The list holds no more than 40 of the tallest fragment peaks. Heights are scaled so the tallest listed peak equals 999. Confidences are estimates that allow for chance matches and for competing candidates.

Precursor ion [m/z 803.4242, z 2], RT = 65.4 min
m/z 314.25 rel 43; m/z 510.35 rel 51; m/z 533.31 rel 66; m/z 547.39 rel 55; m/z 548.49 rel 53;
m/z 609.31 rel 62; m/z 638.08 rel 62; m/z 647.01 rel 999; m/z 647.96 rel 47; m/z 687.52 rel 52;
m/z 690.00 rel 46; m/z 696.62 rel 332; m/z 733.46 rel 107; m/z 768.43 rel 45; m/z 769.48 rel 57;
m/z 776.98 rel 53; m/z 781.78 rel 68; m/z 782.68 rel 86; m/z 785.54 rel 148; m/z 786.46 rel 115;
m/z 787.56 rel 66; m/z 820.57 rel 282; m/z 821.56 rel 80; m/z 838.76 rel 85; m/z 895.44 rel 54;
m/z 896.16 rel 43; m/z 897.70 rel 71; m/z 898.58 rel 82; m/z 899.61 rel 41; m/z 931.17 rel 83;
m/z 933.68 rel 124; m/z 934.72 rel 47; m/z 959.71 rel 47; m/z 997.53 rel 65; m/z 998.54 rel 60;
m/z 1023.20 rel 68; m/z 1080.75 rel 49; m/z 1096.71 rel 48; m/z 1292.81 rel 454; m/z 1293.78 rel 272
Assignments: y12 2+ at 647.01, y12 at 1292.81, y13 2+ at 696.62, y8 at 820.57, y12 isotope at 1293.78, y9 at 933.68, y7 at 733.46, y8 isotope at 821.56, y5 at 533.31, y10 at 1080.75, y9 isotope at 934.72, b7-H2O at 768.43, b3 at 314.25
Candidate: VDVPDFLSSLTGDIK 99%
PTMs: none | Chemical formula: C72H116N16O25 | Cleavages seen: 7 of 14 | Measured neutral mass: 1604.834 Da

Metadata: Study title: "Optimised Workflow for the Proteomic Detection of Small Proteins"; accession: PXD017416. The sample was taken from Bacillus subtilis subsp. subtilis str. 168. Sample details: strain: 168 trp+; material: cells (intracellular proteins); extract: Lys-C digest; method: LTQ Orbitrap Elite, CID. The technique used to fragment the peptides was CID. MS2 resolution: low (0.5 m/z tolerance).